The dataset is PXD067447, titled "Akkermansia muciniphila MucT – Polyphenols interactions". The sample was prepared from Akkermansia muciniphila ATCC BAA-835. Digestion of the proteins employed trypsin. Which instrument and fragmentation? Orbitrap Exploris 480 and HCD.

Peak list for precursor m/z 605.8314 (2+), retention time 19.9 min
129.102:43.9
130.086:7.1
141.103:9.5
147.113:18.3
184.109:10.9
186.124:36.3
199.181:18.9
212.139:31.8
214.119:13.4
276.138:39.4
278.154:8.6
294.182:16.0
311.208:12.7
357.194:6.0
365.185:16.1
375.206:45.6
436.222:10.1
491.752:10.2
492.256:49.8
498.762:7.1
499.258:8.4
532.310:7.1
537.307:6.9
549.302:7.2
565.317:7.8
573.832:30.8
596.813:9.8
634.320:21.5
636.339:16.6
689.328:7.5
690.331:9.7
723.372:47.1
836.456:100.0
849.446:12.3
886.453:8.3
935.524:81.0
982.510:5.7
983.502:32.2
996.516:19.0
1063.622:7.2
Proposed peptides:
1) M(+15.99)KVLSSLASMK	near certain
Mods: oxidation on M1
Molecular formula: C51H95N13O16S2
Calculated mass: 1209.6461 Da
Intensity explained: 63%
Backbone bonds with an ion: 10 of 10
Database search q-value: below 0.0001
Source protein: Large ribosomal subunit protein bL36 (rpmJ, B2ULH4)
Organism: Akkermansia muciniphila
Measured neutral mass: 1209.648 Da
Residues the ladder does not order: none
Annotation: 836.456 is y8, 935.524 is y9, 723.372 is y7, 375.206 is b3, 129.102 is y1-H2O, 276.138 is b2, 212.139 is b2-CH4SO, 573.832 is parent-CH4SO 2+, 147.113 is y1, 636.339 is y6, 365.185 is y3, 311.208 is b3-CH4SO, 436.222 is y4, 278.154 is y2, 1063.622 is y10, 549.302 is y5, 130.086 is y1-NH3, 532.310 is y10 2+, 357.194 is b3-H2O